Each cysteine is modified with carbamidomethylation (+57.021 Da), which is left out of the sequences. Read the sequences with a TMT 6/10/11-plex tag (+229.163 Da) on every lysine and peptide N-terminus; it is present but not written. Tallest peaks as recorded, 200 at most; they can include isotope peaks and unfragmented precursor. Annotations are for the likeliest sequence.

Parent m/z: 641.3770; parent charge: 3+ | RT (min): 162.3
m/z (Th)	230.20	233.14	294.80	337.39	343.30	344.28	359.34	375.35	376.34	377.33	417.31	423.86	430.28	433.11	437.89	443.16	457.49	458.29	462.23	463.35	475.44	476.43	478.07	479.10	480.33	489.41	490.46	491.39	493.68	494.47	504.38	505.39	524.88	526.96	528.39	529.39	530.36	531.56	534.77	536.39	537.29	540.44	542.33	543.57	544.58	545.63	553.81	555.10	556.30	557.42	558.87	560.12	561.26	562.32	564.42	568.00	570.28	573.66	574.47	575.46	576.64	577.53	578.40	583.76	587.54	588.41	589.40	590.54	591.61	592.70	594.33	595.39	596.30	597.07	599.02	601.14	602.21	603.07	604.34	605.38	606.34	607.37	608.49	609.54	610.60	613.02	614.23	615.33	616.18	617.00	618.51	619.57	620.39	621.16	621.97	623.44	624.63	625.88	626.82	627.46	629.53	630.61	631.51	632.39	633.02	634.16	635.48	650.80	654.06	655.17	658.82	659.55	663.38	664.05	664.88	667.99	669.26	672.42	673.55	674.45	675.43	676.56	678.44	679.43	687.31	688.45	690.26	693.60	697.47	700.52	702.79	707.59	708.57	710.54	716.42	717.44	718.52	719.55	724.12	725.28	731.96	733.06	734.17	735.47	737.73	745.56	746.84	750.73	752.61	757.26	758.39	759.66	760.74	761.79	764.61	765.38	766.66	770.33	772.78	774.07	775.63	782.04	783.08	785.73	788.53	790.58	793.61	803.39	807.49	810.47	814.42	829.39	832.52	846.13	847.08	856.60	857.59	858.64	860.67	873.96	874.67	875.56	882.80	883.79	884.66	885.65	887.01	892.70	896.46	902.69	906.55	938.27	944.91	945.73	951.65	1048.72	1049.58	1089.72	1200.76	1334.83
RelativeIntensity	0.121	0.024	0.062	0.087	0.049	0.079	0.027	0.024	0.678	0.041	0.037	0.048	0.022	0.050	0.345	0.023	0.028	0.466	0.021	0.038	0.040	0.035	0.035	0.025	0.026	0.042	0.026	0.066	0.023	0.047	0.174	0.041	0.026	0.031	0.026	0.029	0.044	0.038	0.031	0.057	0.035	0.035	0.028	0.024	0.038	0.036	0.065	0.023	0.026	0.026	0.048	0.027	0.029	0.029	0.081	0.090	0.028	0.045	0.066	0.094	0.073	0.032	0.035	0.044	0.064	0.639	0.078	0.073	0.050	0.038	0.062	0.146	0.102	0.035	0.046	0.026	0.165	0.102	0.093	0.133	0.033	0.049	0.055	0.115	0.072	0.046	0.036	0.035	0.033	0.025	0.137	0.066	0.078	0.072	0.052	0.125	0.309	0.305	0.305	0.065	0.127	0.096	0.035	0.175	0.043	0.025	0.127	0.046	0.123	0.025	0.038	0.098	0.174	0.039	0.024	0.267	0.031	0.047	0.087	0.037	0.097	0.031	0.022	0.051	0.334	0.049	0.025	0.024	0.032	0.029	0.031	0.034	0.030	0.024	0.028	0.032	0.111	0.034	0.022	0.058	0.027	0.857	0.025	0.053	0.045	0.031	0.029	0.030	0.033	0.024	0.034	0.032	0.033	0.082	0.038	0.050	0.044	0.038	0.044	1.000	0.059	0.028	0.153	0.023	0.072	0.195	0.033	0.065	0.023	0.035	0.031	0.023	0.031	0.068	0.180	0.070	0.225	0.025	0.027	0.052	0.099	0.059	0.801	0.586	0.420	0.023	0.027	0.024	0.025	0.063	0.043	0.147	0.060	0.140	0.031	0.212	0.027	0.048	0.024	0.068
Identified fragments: 343.30 b1; 376.34 y1; 377.33 y1 13C; 437.89 b5++; 458.29 b2; 491.39 y2; 568.00 b7++; 588.41 y3; 589.40 y3 13C; 605.38 b3; 606.34 b3 13C; 609.54 b8-H2O++; 618.51 b8++; 635.48 precursor-H2O+++; 659.55 y9++; 667.99 b9++; 687.31 y4; 688.45 y4 13C; 718.52 b4; 719.55 b4 13C; 733.06 y10++; 774.07 b11++; 788.53 y5; 790.58 y11++; 857.59 b5-NH3; 858.64 b5-NH3 13C; 874.67 b5; 875.56 b5 13C; 951.65 y6; 1048.72 y7; 1049.58 y7 13C; 1334.83 b9
Sequence: LDFLRPYTVPN[+0.9840]K
Confidence: high
Modifications: deamidation on N11
Elemental formula: C85[13C]8H146N18[15N]2O23
Theoretical neutral mass: 1921.1079 Da
Mass error: +0.7 ppm
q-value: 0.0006
Protein's organism: Homo sapiens
Precursor neutral mass: 1921.109 Da
Residues the ladder does not order: none

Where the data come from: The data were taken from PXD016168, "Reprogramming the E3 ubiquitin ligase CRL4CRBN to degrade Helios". organism=Homo sapiens. Experimental condition: run type: fraction series; strain: Jurkat; material: cells; health: T-cell acute lymphoblastic leukemia cell line; time: 4 hours; tmt channels: vehicle (DMSO) x3, ALV1 1 µM, ALV2 1 µM; fraction: 19. The proteins had been digested by trypsin. Spectra were acquired by CID fragmentation; the instrument was Orbitrap Fusion Lumos. Fragment tolerance: 0.5 m/z.